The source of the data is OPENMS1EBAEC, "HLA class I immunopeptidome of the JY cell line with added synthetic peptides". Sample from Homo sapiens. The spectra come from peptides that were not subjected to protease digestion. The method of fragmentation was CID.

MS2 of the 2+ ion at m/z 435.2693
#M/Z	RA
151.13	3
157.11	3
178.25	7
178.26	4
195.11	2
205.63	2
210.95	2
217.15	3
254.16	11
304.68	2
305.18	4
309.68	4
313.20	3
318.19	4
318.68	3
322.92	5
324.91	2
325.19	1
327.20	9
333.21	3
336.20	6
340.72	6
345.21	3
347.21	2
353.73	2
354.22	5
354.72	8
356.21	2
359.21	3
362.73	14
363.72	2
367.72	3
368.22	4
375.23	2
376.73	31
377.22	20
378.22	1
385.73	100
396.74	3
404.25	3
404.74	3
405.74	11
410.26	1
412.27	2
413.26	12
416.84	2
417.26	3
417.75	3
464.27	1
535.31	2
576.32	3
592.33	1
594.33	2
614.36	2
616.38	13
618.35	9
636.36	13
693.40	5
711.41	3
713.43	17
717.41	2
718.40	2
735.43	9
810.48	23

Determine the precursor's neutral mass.
Result 868.524 Da; calc: (m/z − 1.00728) × 2.

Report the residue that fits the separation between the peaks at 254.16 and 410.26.
Gap 156.10: arginine (R), residue mass 156.10.

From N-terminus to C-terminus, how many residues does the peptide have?
8 residues.

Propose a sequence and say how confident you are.
RPRAATVV
Probability correct: 99%

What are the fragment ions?
217.15 -> y2; 616.38 -> y6; 713.43 -> y7; 254.16 -> b2; 410.26 -> b3; 327.20 -> b6^2+; 376.73 -> b7^2+; 464.27 -> b4-NH3; 535.31 -> b5-NH3; 636.36 -> b6-NH3; 318.19 -> b6-H2O^2+; 318.68 -> b6-NH3^2+; 735.43 -> b7-NH3; 367.72 -> b7-H2O^2+; 368.22 -> b7-NH3^2+

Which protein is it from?
cAMP-dependent protein kinase type I-beta regulatory subunit (PRKAR1B, P31321), residues 333 to 340; it is shared, with other genes numbering 1.

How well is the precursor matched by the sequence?
That is an error of -0.3 ppm, since the calculated m/z is 435.2694.

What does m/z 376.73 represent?
m/z 376.73 is b7^2+: the first 7 residues (RPRAATV), charge 2+.